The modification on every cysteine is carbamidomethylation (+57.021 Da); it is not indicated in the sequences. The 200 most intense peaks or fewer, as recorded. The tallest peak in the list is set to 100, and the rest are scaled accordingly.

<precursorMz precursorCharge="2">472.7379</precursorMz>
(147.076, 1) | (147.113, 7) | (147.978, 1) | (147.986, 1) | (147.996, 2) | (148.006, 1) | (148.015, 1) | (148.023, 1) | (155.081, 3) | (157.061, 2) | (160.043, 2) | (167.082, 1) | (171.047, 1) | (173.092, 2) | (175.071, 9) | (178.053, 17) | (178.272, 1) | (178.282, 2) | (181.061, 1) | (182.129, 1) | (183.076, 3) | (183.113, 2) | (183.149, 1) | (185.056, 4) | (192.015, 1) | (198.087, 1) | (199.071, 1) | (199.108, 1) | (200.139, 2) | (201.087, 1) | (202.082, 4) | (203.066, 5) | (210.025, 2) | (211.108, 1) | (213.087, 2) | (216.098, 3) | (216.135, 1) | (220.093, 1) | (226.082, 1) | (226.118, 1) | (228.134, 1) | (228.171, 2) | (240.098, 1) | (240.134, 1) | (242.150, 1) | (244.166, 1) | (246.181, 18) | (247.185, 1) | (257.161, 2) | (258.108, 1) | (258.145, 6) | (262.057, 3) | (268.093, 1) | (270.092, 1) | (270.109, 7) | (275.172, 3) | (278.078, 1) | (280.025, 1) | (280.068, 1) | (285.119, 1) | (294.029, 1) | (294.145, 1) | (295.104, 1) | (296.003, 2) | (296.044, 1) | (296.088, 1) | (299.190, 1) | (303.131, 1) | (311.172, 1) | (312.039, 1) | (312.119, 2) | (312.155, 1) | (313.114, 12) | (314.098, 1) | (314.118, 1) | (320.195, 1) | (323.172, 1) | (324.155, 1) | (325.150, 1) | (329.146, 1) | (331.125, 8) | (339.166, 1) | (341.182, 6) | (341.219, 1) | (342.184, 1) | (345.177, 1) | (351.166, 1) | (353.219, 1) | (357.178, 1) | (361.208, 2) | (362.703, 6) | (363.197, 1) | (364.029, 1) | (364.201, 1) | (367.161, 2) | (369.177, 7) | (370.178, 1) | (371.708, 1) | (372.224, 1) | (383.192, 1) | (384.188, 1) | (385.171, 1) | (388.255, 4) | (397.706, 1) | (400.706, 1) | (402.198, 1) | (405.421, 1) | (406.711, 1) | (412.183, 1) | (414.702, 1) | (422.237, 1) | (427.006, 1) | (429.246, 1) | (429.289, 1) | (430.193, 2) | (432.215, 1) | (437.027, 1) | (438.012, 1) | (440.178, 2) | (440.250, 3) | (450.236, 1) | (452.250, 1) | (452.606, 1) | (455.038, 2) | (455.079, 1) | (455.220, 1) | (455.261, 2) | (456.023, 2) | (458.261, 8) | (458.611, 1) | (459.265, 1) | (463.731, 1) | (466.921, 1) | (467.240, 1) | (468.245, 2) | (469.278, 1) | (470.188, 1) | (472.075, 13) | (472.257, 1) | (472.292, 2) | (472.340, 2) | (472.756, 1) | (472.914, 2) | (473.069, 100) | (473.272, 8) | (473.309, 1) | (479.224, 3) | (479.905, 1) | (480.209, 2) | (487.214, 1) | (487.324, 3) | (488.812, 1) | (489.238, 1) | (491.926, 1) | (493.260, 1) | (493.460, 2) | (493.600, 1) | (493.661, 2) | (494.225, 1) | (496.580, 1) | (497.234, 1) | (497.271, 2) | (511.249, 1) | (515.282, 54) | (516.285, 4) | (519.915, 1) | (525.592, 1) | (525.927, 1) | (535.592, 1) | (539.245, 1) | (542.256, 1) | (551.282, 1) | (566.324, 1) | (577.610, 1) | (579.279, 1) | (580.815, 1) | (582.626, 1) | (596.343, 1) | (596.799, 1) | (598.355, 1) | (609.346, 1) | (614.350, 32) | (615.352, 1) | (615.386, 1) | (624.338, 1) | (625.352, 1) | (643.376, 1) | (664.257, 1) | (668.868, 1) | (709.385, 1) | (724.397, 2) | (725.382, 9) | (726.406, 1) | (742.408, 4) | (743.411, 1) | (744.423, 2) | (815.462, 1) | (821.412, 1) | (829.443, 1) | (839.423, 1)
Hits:
1. DSQVGPDVK | very high
Modified residues: none | Molecular formula: C39H65N11O16 | Theoretical neutral mass: 943.4611 Da | Precursor error: +0.2 ppm | Explained intensity: 45% | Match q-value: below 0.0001 | From protein: Potassium channel tetramerisation domain containing 1 (Kctd1, E9Q6T9) | Location: 514-522 | Species: Mus musculus | Measured neutral mass: 943.461 Da | Order taken from the database: none
Assignments: y5 at 515.282 | y6 at 614.350 | y2 at 246.181 | b3-H2O at 313.114 | a2 at 175.071 | y7-NH3 at 725.382 | y4 at 458.261 | b3 at 331.125 | VGPD internal at 369.177 | y1 at 147.113 | GPD internal at 270.109 | y5 2+ at 258.145 | y7-H2O 2+ at 362.703 | b2 at 203.066 | b2-H2O at 185.056 | y7 at 742.408 | y5 isotope at 516.285 | GP internal at 155.081 | y4-H2O at 440.250 | SQ internal at 216.098 | y7-H2O at 724.397 | b4 at 430.193 | y5-H2O at 497.271 | PD internal at 213.087 | QV-CO internal at 200.139 | y3 at 361.208 | y2-H2O at 228.171 | y6 isotope at 615.352 | PDV internal at 312.155 | y8-NH3 2+ at 406.711 | SQ-H2O internal at 198.087 | y7 2+ at 371.708 | QV internal at 228.134 | b4-H2O at 412.183 | a4 at 402.198 | y2 isotope at 247.185 | b5 at 487.214 | y7 isotope at 743.411 | y7-NH3 2+ at 363.197 | b5-NH3 at 470.188 | y8 at 829.443 | y4 isotope at 459.265 | VGPD internal isotope at 370.178 | y6-H2O at 596.343 | b3-H2O isotope at 314.118 | a3 at 303.131 | p-H2O 2+ at 463.731 | b3-NH3 at 314.098

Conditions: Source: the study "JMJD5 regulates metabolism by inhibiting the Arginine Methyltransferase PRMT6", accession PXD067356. Species listed for the study: Homo sapiens and Mus musculus. The sample: genotype: JMJD5 wild type. Protein cleavage by trypsin. How were the spectra acquired? On Orbitrap Fusion Lumos, using HCD.